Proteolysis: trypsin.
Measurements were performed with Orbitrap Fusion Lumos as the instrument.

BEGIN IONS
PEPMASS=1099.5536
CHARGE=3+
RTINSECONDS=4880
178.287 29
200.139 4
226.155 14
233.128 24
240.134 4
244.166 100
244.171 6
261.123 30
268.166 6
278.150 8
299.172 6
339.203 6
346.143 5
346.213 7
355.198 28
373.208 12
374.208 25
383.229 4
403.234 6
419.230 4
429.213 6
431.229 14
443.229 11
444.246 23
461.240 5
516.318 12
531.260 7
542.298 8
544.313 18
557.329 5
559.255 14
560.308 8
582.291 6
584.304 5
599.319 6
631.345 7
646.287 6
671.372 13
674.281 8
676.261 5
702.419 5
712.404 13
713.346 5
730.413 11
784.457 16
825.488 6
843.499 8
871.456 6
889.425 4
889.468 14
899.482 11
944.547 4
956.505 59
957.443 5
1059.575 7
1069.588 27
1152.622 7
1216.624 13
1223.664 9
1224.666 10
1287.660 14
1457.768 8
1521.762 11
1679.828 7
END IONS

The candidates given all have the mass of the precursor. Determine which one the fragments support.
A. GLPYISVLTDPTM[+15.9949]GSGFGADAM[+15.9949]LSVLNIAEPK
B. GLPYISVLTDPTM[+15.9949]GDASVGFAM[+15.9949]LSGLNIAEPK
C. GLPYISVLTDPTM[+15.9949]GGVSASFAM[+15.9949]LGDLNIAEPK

It is C, GLPYISVLTDPTM[+15.9949]GGVSASFAM[+15.9949]LGDLNIAEPK. Matched b and y ions: 14 for A, 14 for B and 21 for C.

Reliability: confident
Fragment annotation:
ion	m/z
y2-H2O	226.155
internal PY-CO	233.128
y2	244.166
internal PY	261.123
b3	268.166
internal NIA	299.172
internal PTM[+15.9949]	346.143
y3-H2O	355.198
y3	373.208
internal LPY	374.208
a4	403.234
b4	431.229
y4	444.246
internal PYIS	461.240
a5	516.318
b5	544.313
y5	557.329
internal PTM[+15.9949]GGV	559.255
internal PYISV	560.308
b6	631.345
y6	671.372
a7	702.419
b7-H2O	712.404
b7	730.413
y7	784.457
b8-H2O	825.488
b8	843.499
y8	899.482
b9	944.547
y9	956.505
b10	1059.575
y10	1069.588
y11-CH4SO	1152.622
y11	1216.624
y12-CH4SO	1223.664
y12-CH4SO iso1	1224.666
y12	1287.660
y14-CH4SO	1457.768
y14	1521.762
y16	1679.828